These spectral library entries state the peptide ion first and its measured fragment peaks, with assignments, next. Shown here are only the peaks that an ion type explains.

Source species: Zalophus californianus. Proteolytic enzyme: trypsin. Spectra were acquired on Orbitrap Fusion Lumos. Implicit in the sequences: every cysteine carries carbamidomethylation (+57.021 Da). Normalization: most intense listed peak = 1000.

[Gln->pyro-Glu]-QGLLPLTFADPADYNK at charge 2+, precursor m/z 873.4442
147.113|61 [y1]
169.097|22 [internal PA]
183.150|429 [internal LP-CO]
211.145|218 [internal LP]
215.140|41 [internal LT]
221.129|41 [internal TF-CO]
244.130|27 [y2-NH3]
249.124|38 [internal TF]
254.151|43 [a3]
261.157|121 [y2]
278.116|20 [internal YN]
282.146|39 [b3]
284.126|129 [internal ADP]
284.198|26 [internal GLL]
294.183|248 [internal PLT-H2O]
312.193|235 [internal PLT]
367.236|146 [a4]
395.230|210 [b4]
399.153|38 [internal DPAD]
424.221|124 [y3]
435.190|47 [internal TFAD]
447.190|51 [internal PADY]
459.259|20 [internal PLTF]
492.284|63 [b5]
530.298|38 [internal PLTFA]
539.248|90 [y4]
561.233|56 [internal PADYN]
610.286|31 [y5]
645.326|135 [internal PLTFAD]
667.326|59 [y12-H2O++]
676.333|46 [y12++]
688.404|22 [b7-H2O]
689.328|53 [y6-H2O]
690.314|68 [y6-NH3]
707.338|1000 [y6]
805.343|21 [y7-NH3]
822.365|176 [y7]
893.403|185 [y8]
1040.471|235 [y9]
1141.516|362 [y10]
1254.601|67 [y11]
1333.644|36 [y12-H2O]
1334.627|22 [y12-NH3]
1351.653|229 [y12]
Posterior probability: 99%

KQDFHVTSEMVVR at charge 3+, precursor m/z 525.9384
173.128|73 [internal VT-CO]
175.118|222 [y1]
183.112|51 [internal VT-H2O]
201.123|121 [internal VT]
217.082|43 [internal SE]
274.187|48 [y2]
285.134|84 [internal FH]
320.148|118 [b5-NH3++]
328.661|304 [b5++]
355.162|54 [b3-NH3]
372.187|48 [b3]
373.257|71 [y3]
400.162|59 [internal DFH]
502.230|67 [b4-NH3]
504.296|174 [y4]
519.255|105 [b4]
529.276|71 [y9++]
628.324|56 [a5]
633.338|138 [y5]
639.289|119 [b5-NH3]
656.316|367 [b5]
660.326|46 [y11++]
715.348|75 [y12-H2O++]
715.844|129 [y12-NH3++]
720.370|483 [y6]
803.403|82 [y7-H2O]
821.418|1000 [y7]
920.484|295 [y8]
Posterior probability: 99%

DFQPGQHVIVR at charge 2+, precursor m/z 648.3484
120.081|38 [imm. F]
175.120|70 [y1]
235.109|346 [a2]
263.104|110 [b2]
274.189|34 [y2]
276.136|18 [internal FQ]
283.142|42 [internal QPG]
312.205|13 [y5++]
367.724|14 [y6-NH3++]
387.274|68 [y3]
391.163|35 [b3]
404.746|34 [y7++]
420.201|27 [internal PGQH]
444.759|18 [y8-NH3++]
453.272|289 [y8++]
486.343|64 [y4]
508.790|152 [y9-NH3++]
519.270|44 [internal PGQHV]
623.402|103 [y5]
632.354|32 [internal PGQHVI]
639.836|14 [prec-NH3++]
751.460|32 [y6]
808.481|106 [y7]
888.508|46 [y8-NH3]
905.535|1000 [y8]
1016.566|47 [y9-NH3]
1033.593|37 [y9]
Posterior probability: 99%

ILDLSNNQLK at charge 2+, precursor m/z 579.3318
129.103|93 [y1-H2O]
130.087|38 [y1-NH3]
147.113|78 [y1]
173.129|17 [internal LS-CO]
183.113|20 [internal LS-H2O]
199.181|854 [a2]
201.124|116 [internal LS]
202.083|22 [internal SN]
227.176|249 [b2]
229.119|81 [internal LD]
243.110|33 [internal NQ]
260.198|50 [y2]
342.204|285 [b3]
356.194|16 [internal NQL]
357.154|33 [internal NNQ]
370.247|32 [y3-H2O]
371.232|50 [y3-NH3]
388.258|49 [y3]
444.186|63 [internal SNNQ]
485.275|37 [y4-NH3]
502.301|85 [y4]
599.317|28 [y5-NH3]
616.344|124 [y5]
686.353|54 [y6-NH3]
703.377|433 [y6]
799.436|36 [y7-NH3]
816.460|301 [y7]
913.476|47 [y8-H2O]
914.465|139 [y8-NH3]
931.488|1000 [y8]
1027.549|38 [y9-NH3]
1044.571|267 [y9]
Posterior probability: 99%

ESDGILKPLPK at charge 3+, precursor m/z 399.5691
129.102|1000 [y1-H2O]
130.086|119 [y1-NH3]
147.112|231 [y1]
199.071|157 [b2-H2O]
226.155|214 [y2-H2O]
227.654|51 [y4++]
244.165|1000 [y2]
260.088|103 [internal SDG]
286.142|106 [internal DGI]
314.099|67 [b3-H2O]
339.239|123 [y3-H2O]
357.250|69 [y3]
371.120|150 [b4-H2O]
433.297|107 [y8++]
452.323|44 [internal ILKP]
454.303|490 [y4]
484.203|48 [b5-H2O]
490.811|53 [y9++]
582.398|188 [y5]
695.481|272 [y6]
Posterior probability: 99%